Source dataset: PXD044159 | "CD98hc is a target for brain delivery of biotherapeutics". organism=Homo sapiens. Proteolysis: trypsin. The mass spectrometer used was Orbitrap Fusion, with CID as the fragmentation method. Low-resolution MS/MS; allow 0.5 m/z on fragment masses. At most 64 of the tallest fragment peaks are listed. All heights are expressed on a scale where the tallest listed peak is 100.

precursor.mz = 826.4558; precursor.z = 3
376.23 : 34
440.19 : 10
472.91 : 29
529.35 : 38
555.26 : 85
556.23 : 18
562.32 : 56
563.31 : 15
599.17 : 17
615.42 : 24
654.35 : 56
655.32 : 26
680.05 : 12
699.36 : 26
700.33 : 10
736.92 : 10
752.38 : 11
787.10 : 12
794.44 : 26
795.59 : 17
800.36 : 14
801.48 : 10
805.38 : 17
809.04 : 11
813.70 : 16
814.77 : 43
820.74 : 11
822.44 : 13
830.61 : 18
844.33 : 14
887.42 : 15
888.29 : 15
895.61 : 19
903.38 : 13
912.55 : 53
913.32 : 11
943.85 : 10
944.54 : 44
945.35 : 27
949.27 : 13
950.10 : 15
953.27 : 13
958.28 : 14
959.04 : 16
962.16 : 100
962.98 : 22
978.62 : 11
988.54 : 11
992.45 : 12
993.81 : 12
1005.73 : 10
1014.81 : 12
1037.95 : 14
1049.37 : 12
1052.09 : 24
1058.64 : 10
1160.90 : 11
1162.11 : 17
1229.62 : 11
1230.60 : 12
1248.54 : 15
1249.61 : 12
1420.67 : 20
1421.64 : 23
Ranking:
1) [TMT6plex]-PLDVPAPSLEGDLGSTHWK[TMT6plex] (prob. 99%)
Mods: a TMT 6/10/11-plex tag on the N-terminus and a TMT 6/10/11-plex tag on K19 | Molecular formula: C107[13C]8H179N25[15N]2O33 | Monoisotopic mass: 2476.3368 Da | Error: +3.5 ppm | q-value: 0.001 | Species: Homo sapiens
Ion assignments:
  962.16 y16^2
  555.26 b3
  654.35 b4
  562.32 y2
  912.55 y15^2
  944.54 y6
  529.35 y7^2
  376.23 y1
  472.91 y6^2
  945.35 y6 isotope
  794.44 a6
  699.36 y3
  655.32 b4 isotope
  615.42 y9^2
  1420.67 b12
  830.61 b15-H2O^2
  556.23 b3 isotope
  563.31 y2 isotope
  887.42 y5
  800.36 y4
  822.44 b6
  1230.60 b10-H2O
  787.10 b14-H2O^2
  680.05 y10^2 or y17^3
  1229.62 y9
  988.54 b8-H2O
  820.74 parent-H2O^3
  700.33 y3 isotope
  440.19 b2